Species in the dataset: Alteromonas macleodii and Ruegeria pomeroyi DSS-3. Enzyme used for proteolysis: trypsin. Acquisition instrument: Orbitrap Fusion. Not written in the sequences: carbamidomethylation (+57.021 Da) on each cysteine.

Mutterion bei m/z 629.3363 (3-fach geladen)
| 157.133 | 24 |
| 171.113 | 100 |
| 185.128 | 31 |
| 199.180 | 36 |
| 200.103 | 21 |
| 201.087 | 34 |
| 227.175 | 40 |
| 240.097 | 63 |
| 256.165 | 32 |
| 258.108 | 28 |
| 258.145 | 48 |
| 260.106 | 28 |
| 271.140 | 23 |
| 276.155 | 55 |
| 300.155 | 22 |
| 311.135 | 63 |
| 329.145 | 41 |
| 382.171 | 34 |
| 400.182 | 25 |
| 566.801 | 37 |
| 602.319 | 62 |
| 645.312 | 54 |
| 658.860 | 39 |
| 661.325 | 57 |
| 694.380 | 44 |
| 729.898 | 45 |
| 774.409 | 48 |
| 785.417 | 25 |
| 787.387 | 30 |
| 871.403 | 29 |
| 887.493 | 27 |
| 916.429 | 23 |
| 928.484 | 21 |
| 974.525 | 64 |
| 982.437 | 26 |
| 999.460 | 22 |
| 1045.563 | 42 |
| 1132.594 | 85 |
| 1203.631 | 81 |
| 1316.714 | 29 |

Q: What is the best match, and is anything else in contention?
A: VAEQAALASASLIGRGDEK (confidence 99%)

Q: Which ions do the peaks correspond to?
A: b2 at 171.113; y11 at 1132.594; y12 at 1203.631; y9 at 974.525; internal-EQ-H2O at 240.097; internal-AEQ-H2O at 311.135; y12 2+ at 602.319; y6 at 661.325; y2 at 276.155; y7 at 774.409; y2-H2O at 258.145; y15 2+ at 729.898; y14 2+ at 694.380; y10 at 1045.563; internal-AEQ at 329.145; internal-LI at 227.175; y13 2+ at 658.860; y11 2+ at 566.801; internal-LI-CO at 199.180; internal-AE at 201.087; internal-AAL at 256.165; internal-AL at 185.128; y13 at 1316.714; internal-EQ at 258.108; y8 at 887.493; internal-AEQA at 400.182; y16-NH3 2+ at 785.417; internal-AL-CO at 157.133; internal-QAA at 271.140; b3 at 300.155; internal-QA at 200.103

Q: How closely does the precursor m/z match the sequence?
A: From the calculated m/z, 629.3374, an error of -1.8 ppm follows.